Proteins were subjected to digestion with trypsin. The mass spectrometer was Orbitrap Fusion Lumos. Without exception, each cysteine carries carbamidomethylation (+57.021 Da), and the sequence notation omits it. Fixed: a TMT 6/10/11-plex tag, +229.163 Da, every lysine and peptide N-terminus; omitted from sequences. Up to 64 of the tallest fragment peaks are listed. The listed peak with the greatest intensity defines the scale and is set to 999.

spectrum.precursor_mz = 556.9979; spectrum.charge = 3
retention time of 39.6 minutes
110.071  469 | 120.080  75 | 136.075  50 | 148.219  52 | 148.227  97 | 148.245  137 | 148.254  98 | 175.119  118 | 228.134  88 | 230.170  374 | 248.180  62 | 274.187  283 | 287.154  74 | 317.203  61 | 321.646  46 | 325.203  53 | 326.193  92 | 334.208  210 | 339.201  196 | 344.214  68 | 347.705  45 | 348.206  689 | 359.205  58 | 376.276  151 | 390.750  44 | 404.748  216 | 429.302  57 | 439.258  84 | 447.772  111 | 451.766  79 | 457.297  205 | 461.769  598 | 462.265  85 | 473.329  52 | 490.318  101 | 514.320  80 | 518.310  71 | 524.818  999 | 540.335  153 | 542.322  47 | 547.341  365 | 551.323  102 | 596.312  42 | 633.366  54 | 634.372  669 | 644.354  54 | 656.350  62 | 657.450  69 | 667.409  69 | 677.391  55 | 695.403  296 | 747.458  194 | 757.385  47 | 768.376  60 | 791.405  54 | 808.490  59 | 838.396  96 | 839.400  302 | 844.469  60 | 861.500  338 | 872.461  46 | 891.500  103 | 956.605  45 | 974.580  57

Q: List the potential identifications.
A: NLTHLNLSGNK
Certainty: 99%
Competing matches: none

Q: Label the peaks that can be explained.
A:
| m/z | ion |
|---|---|
| 110.071 | immonium H |
| 228.134 | internal LN |
| 230.170 | tag ion |
| 339.201 | b4-H2O 2+ |
| 344.214 | b1 |
| 348.206 | b4 2+ |
| 376.276 | y1 |
| 404.748 | b5 2+ |
| 429.302 | a2 |
| 457.297 | b2 |
| 461.769 | b6 2+ |
| 490.318 | y2 |
| 518.310 | b7 2+ |
| 540.335 | b3-H2O |
| 547.341 | y3 |
| 551.323 | p-NH3 3+ |
| 634.372 | y4 |
| 667.409 | a4 |
| 677.391 | b4-H2O |
| 695.403 | b4 |
| 747.458 | y5 |
| 808.490 | b5 |
| 844.469 | y6-NH3 |
| 861.500 | y6 |
| 974.580 | y7 |

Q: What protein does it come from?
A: Acidic leucine-rich nuclear phosphoprotein 32 family member (ANP32A, A0ABI7Z2A4), residues 166 to 176; number of other genes with the same peptide: 1.

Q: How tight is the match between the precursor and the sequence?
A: The deviation from the calculated m/z of 556.9981 is -0.3 ppm.

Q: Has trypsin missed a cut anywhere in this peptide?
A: Zero missed sites.